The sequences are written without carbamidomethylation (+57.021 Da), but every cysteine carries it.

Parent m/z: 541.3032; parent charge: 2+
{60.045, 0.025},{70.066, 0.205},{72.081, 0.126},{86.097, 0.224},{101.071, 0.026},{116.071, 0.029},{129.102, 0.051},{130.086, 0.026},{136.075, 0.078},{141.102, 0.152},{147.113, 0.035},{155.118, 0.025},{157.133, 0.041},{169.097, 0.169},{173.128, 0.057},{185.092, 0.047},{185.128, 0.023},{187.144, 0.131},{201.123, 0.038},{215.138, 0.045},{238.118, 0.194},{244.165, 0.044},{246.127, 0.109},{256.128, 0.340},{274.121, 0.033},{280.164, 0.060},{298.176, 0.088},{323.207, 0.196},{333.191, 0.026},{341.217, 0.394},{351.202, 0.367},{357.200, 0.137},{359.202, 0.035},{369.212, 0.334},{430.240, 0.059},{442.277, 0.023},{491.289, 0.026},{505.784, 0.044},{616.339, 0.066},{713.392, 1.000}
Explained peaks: 359.202 y3; 430.240 y4; 616.339 y6; 713.392 y7; 357.200 y7 2+; 505.784 y10 2+; 169.097 b2; 256.128 b3; 369.212 b4; 238.118 b3-H2O; 351.202 b4-H2O; 141.102 a2; 341.217 a4; 173.128 SI-CO internal; 185.092 PS internal; 201.123 SI internal; 280.164 PSI-H2O internal; 298.176 PSI internal; 60.045 imm(S); 70.066 imm(P); 72.081 imm(V); 86.097 imm(L/I)
Putative peptide: APSIPSVAPSR
Confidence in the match: 99%
Modifications: none | Molecular formula: C47H80N14O15 | Monoisotopic mass: 1080.5928 Da | Precursor mass error: -0.8 ppm | Matched intensity: 81% | Cleavages seen: 7 of 10 | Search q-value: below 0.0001 | From protein: alpha-1,3-glucan synthase (CNAG_03120, J9VXA5) | Location: 808-818 | Taxon: Cryptococcus neoformans | Order taken from the database: S6-V7, P9-R11

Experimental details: Source species: Cryptococcus neoformans VNI. Experimental condition: strain: clinical isolate 2807 (VNI); material: cytoplasmic protein extract of yeast cells; medium: minimal medium. Protease: trypsin. The peptides were measured on Q Exactive HF.